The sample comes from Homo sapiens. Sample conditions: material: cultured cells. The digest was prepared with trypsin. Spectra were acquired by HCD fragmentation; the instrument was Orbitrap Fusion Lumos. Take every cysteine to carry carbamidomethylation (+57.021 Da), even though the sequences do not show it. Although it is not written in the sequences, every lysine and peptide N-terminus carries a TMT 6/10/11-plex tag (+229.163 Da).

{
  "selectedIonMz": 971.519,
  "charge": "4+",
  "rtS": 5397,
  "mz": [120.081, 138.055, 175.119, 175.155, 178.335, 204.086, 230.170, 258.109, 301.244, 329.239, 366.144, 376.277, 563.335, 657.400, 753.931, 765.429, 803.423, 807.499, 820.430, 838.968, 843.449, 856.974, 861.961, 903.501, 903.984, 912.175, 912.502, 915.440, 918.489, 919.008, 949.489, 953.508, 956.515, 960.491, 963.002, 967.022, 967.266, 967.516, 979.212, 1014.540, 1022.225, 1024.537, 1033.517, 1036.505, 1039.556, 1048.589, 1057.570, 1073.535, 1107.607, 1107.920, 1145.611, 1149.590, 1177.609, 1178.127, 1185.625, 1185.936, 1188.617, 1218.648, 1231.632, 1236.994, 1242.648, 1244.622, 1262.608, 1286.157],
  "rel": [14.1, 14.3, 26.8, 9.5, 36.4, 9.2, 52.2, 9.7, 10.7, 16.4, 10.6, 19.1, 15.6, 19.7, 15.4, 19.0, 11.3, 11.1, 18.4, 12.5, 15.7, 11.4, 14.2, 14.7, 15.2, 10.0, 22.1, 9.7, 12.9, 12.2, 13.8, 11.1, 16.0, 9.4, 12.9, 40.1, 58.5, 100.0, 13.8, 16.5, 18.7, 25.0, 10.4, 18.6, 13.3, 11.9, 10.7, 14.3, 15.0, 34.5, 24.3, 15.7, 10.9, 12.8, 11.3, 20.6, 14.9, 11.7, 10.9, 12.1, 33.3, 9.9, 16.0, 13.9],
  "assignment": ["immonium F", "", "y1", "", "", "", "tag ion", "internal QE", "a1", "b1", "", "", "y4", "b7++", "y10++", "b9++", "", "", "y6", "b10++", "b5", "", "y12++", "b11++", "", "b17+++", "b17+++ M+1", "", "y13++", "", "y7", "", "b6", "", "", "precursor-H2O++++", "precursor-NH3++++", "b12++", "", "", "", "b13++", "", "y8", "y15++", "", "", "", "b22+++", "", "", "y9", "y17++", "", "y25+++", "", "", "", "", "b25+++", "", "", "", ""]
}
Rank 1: VQEQELKSEFEQNLSEKLSEQELQFR
Certainty: near certain
Modified residues: only the fixed ones; Chemical formula: C162[13C]12H279N40[15N]3O56; Backbone bonds with an ion: 17 of 25; Protein's organism: Homo sapiens